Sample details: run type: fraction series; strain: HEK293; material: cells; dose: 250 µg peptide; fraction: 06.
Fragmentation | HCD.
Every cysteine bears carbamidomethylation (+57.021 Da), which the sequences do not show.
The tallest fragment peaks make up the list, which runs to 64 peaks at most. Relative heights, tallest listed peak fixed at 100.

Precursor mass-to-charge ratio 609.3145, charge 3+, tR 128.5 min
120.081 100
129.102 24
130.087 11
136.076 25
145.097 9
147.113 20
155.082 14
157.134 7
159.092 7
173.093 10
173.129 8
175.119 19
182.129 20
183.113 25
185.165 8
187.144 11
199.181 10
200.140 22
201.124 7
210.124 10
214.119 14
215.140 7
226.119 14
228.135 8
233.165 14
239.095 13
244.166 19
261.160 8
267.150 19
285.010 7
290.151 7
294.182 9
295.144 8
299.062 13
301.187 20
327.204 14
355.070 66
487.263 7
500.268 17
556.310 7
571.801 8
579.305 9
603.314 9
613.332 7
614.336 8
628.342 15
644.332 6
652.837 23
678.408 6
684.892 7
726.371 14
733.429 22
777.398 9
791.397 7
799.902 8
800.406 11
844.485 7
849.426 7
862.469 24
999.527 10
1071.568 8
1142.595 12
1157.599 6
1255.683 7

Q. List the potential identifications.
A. QVFFFGTHETAFLGPK
P(correct): 99%
Close rivals: -

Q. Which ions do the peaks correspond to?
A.
- F immonium, 120.081
- y1-H2O, 129.102
- y1-NH3, 130.087
- internal TA-CO, 145.097
- y1, 147.113
- internal GP, 155.082
- internal TA, 173.093
- a2, 200.140
- b2-H2O, 210.124
- b2, 228.135
- internal FL-CO, 233.165
- y2, 244.166
- internal FL, 261.160
- internal FF-CO, 267.150
- internal FF, 295.144
- y3, 301.187
- y9++, 500.268
- y11++, 579.305
- parent-H2O+++, 603.314
- y12++, 652.837
- b6, 726.371
- y7, 733.429
- y14-NH3++, 791.397
- y14++, 799.902
- y14++ isotope, 800.406
- y8, 862.469
- y9, 999.527
- y11, 1157.599

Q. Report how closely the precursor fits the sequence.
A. m/z (calc) = 609.3139; error = +1.0 ppm.